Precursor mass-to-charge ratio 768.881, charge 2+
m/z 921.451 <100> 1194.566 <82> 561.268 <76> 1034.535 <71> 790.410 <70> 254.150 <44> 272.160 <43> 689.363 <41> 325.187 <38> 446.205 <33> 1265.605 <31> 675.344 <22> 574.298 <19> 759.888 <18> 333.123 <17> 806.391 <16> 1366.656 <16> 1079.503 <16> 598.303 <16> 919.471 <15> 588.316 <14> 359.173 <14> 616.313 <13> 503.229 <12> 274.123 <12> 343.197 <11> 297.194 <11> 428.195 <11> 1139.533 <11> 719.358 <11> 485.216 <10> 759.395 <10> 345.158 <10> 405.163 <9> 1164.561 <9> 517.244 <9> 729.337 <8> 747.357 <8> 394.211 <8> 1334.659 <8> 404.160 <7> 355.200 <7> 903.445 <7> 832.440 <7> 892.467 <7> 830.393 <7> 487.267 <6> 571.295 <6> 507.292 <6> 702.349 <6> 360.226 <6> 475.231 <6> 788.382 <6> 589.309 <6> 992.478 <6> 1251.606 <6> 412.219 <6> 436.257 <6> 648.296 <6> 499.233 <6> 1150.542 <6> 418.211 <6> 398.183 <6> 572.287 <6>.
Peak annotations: {"254.150": "b3-H2O+", "272.160": "b3+", "274.123": "internal-C(cam)L", "325.187": "b4-H2O+", "333.123": "internal-TAC(cam)", "343.197": "b4+", "345.158": "internal-AC(cam)L", "359.173": "internal-PGGF", "404.160": "internal-ATAC(cam)", "405.163": "internal-C(cam)LM", "446.205": "y5-H2O+", "475.231": "a5+", "485.216": "b5-H2O+", "503.229": "b5+", "561.268": "y6+", "588.316": "a6+", "598.303": "b6-H2O+", "616.313": "b6+", "689.363": "y7+", "702.349": "b14-H2O++", "719.358": "a7+", "729.337": "b7-H2O+", "747.357": "b7+", "790.410": "y8+", "830.393": "b8-H2O+", "903.445": "y9-H2O+", "921.451": "y9+", "1034.535": "y10+", "1194.566": "y11+", "1265.605": "y12+", "1334.659": "b13+", "1366.656": "y13+"}
Rank 1: VATAC(cam)LMTKPGGFSP (0.99)
Mods: carbamidomethylation on C5
Theoretical neutral mass: 1535.7476 Da
Matched intensity: 74%
Bond coverage: 9 of 14
Neutral mass: 1535.747 Da
Cleavage: one end was not made by the enzyme
Residues whose order the peaks leave open: V1-A2, P10-F13, S14-P15

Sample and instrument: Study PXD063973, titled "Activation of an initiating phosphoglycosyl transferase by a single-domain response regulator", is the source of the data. This sample is of Myxococcus xanthus DK 1622 origin. Sample conditions: strain: DK1622 background; material: cells. Proteins were cut into peptides with trypsin. For these measurements the instrument was Orbitrap Exploris 480 and fragmentation was done by HCD.